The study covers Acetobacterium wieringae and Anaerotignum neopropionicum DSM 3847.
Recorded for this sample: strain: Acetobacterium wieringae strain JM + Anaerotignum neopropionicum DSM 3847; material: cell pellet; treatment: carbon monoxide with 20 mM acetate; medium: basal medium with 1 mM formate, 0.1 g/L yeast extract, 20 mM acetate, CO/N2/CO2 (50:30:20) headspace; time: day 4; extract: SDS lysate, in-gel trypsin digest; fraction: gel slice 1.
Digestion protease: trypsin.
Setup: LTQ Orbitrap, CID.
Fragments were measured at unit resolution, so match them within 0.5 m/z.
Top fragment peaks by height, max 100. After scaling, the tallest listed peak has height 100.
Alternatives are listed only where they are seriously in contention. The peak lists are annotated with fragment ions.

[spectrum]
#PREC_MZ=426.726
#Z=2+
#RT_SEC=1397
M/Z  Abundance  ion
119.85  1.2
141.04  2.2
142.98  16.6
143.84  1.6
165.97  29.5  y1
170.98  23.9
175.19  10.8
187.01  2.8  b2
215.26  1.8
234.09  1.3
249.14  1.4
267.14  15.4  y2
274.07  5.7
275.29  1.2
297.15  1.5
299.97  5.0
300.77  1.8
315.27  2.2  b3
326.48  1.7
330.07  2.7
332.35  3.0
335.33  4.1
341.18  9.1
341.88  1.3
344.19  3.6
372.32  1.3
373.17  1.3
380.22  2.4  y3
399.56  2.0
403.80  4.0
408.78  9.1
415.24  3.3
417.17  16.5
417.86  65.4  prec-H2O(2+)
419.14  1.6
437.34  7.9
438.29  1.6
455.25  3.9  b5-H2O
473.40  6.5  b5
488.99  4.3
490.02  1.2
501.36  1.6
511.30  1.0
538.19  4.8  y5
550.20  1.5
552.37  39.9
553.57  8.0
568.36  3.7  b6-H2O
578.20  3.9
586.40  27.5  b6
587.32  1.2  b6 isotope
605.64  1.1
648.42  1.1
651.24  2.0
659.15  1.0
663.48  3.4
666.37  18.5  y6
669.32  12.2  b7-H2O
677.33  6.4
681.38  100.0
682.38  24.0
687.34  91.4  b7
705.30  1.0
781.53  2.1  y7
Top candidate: ADKGTLTF (confidence 99%)
Modified residues: none | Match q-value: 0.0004 | Source protein: Copper amine oxidase-like N-terminal domain-containing protein (CLNEO_01590, A0A136WHZ4) | Residues: 577-584 | Organism: Anaerotignum neopropionicum | Measured neutral mass: 851.437 Da | Peptide ends: one end was not made by the enzyme | Stretches of unproven order: G4-T5